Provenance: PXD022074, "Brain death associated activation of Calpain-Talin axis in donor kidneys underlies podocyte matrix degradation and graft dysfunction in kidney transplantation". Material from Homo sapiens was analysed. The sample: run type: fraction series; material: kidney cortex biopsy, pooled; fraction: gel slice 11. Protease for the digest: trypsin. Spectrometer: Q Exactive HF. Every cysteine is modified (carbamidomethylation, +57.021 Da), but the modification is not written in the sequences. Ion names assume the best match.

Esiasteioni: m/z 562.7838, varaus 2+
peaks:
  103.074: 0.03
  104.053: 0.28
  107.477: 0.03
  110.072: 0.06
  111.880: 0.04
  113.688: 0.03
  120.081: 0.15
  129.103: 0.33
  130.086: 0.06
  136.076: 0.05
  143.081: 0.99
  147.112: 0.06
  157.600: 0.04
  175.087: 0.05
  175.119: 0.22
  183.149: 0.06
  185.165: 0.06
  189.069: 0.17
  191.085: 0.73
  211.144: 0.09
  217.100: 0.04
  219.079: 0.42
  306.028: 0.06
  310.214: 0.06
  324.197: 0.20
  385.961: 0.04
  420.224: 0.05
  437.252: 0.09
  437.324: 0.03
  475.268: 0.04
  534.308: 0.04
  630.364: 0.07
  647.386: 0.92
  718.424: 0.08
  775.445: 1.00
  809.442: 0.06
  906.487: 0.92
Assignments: y(1) +R 175.119 | y(3) +VY 437.252 | y(5) +PI 647.386 | y(5)^2 324.197 | y(6) +A 718.424 | y(7) +G 775.445 | y(8) +M 906.487 | b(2) +SM 219.079 | y(3)-17 420.224 | y(5)-17 630.364 | a(2) 191.085 | int. PI-28 183.149 | int. MG 189.069 | int. PI 211.144 | int. PIV 310.214 | imm(M) 104.053 | imm(Y) 136.076
Proposed peptide: SMMGAPIVYR
Confidence in the match: 99%
Chemical formula: C49H81N13O13S2
Monoisotopic mass: 1123.5518 Da
Precursor mass error: +1.1 ppm
Bond coverage: 6 of 9
Order not shown by the fragments: S1-M2, P6-I7, V8-Y9